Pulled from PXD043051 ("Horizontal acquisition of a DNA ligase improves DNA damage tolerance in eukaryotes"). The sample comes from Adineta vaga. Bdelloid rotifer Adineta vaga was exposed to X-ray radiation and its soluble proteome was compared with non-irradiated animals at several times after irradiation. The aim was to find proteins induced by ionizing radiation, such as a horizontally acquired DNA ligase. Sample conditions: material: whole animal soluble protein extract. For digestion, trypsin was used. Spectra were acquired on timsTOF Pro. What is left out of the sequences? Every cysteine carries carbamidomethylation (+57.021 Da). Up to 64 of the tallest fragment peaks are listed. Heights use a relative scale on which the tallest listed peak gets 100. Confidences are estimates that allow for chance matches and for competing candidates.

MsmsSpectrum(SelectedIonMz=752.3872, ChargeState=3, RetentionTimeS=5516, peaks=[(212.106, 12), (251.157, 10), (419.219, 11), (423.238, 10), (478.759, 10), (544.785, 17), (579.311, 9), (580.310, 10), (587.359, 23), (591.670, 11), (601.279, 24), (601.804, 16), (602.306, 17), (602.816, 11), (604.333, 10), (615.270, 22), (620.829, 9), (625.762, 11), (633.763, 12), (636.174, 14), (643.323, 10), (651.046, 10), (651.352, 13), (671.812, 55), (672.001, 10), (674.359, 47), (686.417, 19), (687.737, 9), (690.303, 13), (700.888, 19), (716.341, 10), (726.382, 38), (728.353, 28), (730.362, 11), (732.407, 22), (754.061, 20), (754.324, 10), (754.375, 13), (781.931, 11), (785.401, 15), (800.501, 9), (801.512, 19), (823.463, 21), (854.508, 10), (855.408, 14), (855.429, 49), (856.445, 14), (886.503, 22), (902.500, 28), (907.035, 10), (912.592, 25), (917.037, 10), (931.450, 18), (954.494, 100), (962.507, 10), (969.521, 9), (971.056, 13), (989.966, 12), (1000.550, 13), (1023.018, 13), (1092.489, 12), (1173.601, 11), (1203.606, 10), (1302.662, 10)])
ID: LFDKIDGIGENVVEFDFLGK, 0.90
Chemical formula: C105H159N23O32 | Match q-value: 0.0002 | Residues the ladder does not order: L1-D6, G7-I8, G9-E10, D16-K20
Peaks accounted for: y7-H2O++ 419.219; b10++ 544.785; y5 579.311; b11++ 601.804; b11++ M+1 602.306; b12++ 651.352; b13++ 700.888; y6 726.382; b6 732.407; y7 855.429; b8 902.500; y8 954.494